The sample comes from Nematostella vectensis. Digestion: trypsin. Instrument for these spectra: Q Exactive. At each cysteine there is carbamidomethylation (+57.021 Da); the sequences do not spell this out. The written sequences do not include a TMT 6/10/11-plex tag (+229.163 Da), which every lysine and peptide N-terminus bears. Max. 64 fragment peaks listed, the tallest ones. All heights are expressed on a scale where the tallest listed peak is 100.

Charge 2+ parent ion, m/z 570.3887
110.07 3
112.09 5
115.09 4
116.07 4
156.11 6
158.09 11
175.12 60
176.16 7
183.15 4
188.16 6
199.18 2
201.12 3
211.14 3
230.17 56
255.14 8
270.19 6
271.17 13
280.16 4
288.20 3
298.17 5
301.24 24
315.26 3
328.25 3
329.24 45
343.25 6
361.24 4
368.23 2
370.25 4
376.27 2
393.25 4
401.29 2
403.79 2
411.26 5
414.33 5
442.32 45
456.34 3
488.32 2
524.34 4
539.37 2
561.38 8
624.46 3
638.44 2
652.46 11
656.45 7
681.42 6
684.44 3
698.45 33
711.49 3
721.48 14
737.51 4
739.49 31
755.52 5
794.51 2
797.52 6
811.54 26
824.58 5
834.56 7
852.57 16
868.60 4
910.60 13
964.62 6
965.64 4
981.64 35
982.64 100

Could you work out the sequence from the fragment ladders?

The precursor m/z of 570.3887 at charge 2+ translates to a neutral mass of 1138.763 Da.

y ladder from the C-terminus, baseline water + proton = 19.018:
y1 175.12: +156.10 = R
y2 288.20: +113.08 = L/I
y3 401.29: +113.09 = L/I
y4 488.32: +87.03 = S
y6 698.45: +210.13 = possibly L/I + P
y7 811.54: +113.09 = L/I
From: last y ion; to: whole peptide (MH+); difference: 328.23 = V with the terminal +229.16

Reading the b ions from the N-terminus, with a proton (1.007) as the start:
b1 329.24: +328.23 = V with the terminal +229.16
b2 442.32: +113.08 = L/I
b3 539.37: +97.05 = P
b4 652.46: +113.09 = L/I
b5 739.49: +87.03 = S
b6 852.57: +113.08 = L/I
Going from the last b ion to the whole peptide (MH+ minus water): 269.19 = possibly L/I + R

The matching sequence is VLPLSLLR, which has a calculated mass of 1138.764 Da. The mass differences alone cannot distinguish L from I.

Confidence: high, 99%
Fragment matches: 112.09 = Imm-R-NH3 | 158.09 = y1-NH3 | 175.12 = y1 | 183.15 = int. LP-CO | 201.12 = int. LS | 211.14 = int. LP | 230.17 = intact tag | 270.19 = y2-H2O | 271.17 = y2-NH3 | 280.16 = int. PLS-H2O | 288.20 = y2 | 298.17 = int. PLS | 301.24 = a1 | 329.24 = b1 | 401.29 = y3 | 411.26 = int. LPLS | 414.33 = a2 | 442.32 = b2 | 488.32 = y4 | 524.34 = int. PLSLL | 539.37 = b3 | 561.38 = precursor-H2O 2+ | 624.46 = a4 | 652.46 = b4 | 681.42 = y6-NH3 | 698.45 = y6 | 711.49 = a5 | 721.48 = b5-H2O | 739.49 = b5 | 794.51 = y7-NH3 | 811.54 = y7 | 824.58 = a6 | 834.56 = b6-H2O | 852.57 = b6